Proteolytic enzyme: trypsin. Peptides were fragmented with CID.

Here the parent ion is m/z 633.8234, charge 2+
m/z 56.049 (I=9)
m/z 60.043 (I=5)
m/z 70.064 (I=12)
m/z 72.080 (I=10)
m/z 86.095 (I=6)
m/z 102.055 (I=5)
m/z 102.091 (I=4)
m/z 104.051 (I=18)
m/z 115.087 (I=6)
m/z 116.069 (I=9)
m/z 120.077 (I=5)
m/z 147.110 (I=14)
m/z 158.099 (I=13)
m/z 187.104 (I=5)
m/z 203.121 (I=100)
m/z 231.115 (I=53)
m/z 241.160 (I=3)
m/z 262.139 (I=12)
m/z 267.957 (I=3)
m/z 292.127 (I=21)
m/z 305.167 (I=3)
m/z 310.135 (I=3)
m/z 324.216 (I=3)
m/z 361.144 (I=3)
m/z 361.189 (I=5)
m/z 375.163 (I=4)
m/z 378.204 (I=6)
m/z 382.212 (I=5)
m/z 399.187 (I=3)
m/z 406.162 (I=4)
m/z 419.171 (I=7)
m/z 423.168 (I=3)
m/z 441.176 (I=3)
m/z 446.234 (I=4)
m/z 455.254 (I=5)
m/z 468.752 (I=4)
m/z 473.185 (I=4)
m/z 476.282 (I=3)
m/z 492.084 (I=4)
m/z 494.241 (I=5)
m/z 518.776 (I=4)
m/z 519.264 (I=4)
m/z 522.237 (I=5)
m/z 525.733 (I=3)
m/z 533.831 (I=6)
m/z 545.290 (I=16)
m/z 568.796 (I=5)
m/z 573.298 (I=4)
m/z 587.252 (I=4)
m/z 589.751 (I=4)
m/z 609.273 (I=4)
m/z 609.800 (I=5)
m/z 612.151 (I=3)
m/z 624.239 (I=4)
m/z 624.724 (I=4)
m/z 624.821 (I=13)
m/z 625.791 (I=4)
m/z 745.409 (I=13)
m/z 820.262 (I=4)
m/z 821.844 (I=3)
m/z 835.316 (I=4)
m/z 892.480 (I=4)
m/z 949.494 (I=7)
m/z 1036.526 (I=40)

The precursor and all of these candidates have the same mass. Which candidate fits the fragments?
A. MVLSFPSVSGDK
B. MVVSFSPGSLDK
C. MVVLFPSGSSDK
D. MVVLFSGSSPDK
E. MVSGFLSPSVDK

(E)
Count of matched b and y ions: 5 for A, 5 for B, 5 for C, 5 for D and 11 for E.

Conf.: confident
Peak assignments: immonium S (60.043) | immonium P (70.064) | immonium V (72.080) | immonium L/I (86.095) | immonium M (104.051) | y1 (147.110) | a2 (203.121) | b2 (231.115) | y2 (262.139) | internal-SGF (292.127) | b4 (375.163) | internal-PSVD (399.187) | a5 (494.241) | y10 2+ (518.776) | b5 (522.237) | y5 (545.290) | p-H2O 2+ (624.821) | y7 (745.409) | y8 (892.480) | y9 (949.494) | y10 (1036.526)